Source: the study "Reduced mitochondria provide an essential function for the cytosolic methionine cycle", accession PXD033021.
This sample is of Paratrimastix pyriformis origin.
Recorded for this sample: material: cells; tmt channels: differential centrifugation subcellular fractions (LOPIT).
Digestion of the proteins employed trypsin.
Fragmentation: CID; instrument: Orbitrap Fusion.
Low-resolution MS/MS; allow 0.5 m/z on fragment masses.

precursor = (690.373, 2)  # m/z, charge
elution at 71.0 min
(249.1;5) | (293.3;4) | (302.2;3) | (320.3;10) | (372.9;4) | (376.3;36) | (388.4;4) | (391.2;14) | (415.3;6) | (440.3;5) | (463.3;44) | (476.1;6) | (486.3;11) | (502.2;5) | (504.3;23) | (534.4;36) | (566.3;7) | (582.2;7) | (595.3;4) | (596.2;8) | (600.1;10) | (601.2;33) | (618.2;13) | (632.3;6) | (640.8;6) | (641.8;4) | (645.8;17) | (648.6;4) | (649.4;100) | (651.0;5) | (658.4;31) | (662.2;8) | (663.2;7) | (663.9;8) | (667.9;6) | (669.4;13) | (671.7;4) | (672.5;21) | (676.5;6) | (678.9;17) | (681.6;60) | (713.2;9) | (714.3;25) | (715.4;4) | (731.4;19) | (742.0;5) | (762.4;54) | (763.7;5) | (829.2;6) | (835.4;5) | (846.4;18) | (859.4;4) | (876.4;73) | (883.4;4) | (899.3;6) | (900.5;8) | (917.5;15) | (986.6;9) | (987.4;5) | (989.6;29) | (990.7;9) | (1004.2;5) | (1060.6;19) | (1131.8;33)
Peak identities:
376.3,y_1 +K[TMT6plex]
463.3,y_2 +S
534.4,y_3 +A
649.4,y_4 +D
762.4,y_5 +L
876.4,y_6 +N
989.6,y_7 +L
1060.6,y_8 +A
1131.8,y_9 +A
566.3,y_9²⁺
249.1,b_2 +TM[Oxidation]
320.3,b_3 +A
391.2,b_4 +A
504.3,b_5 +L
618.2,b_6 +N
731.4,b_7 +L
846.4,b_8 +D
917.5,b_9 +A
632.3,y_4-NH3
859.4,y_6-NH3
302.2,b_3-H2O
601.2,b_6-NH3
714.3,b_7-NH3
900.5,b_9-NH3
486.3,b_5-H2O or y_7-H2O²⁺
681.6,parent-H2O²⁺
715.4,b_7-NH3+i
990.7,y_7+i
Putative IDs:
  TM[Oxidation]AALNLDASK[TMT6plex] | 99%
Explained intensity: 72% | Cleavages seen: 9 of 10